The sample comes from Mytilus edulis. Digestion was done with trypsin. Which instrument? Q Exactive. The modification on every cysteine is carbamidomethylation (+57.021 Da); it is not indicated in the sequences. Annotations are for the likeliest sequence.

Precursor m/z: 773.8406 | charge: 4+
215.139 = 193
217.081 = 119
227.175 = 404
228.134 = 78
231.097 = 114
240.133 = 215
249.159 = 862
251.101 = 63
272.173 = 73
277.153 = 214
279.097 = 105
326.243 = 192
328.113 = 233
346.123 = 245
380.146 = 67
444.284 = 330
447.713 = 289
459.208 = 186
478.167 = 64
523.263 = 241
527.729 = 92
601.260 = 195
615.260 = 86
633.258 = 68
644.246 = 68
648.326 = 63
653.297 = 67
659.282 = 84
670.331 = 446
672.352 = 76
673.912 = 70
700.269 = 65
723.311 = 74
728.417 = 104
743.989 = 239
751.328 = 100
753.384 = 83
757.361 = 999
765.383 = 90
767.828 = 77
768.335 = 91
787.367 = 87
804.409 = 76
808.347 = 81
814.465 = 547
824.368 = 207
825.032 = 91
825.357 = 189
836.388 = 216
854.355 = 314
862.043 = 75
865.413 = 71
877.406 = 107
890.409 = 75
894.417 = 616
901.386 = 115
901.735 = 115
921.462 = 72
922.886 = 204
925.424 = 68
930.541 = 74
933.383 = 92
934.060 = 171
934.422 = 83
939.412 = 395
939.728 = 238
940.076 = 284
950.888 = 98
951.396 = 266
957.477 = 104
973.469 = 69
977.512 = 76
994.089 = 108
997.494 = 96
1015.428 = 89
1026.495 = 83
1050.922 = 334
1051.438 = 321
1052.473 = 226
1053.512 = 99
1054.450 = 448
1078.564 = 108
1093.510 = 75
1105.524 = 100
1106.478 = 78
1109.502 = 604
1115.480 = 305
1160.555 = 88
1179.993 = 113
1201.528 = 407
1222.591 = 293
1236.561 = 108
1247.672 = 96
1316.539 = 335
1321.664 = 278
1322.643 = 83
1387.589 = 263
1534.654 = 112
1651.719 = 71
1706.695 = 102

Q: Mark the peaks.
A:
217.081 int DT
231.097 int TE
249.159 a2
251.101 int YD-28
277.153 b2
279.097 int YD
328.113 int DTE-18
346.123 int DTE
380.146 int YDT
447.713 y7^2
459.208 int DTEL
523.263 y4
527.729 y8^2
601.260 y9^2
615.260 y15^3
653.297 y5-17
670.331 y5
757.361 y6
767.828 y12^2
768.335 y12^2 iso1
808.347 b21^3
824.368 y21^3
825.357 y13^2
877.406 y7-17
894.417 y7
939.412 y24^3
950.888 y16^2
1015.428 y17^2
1050.922 y18^2
1054.450 y8
1106.478 y19-17^2
1201.528 y9
1316.539 y10
1387.589 y11
1534.654 y12
1706.695 y14

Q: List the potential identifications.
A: IYDTELEKAEGHGDFADFCHSFNFSR, 0.99

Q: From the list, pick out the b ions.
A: b2 and b21.

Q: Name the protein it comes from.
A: MYOF (MEDL_10205, A0A8S3QE80), residues 1437 to 1462.

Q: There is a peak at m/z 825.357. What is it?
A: The peak at m/z 825.357 is assigned to y13^2, which represents the last 13 residues (DFADFCHSFNFSR), charge 2+.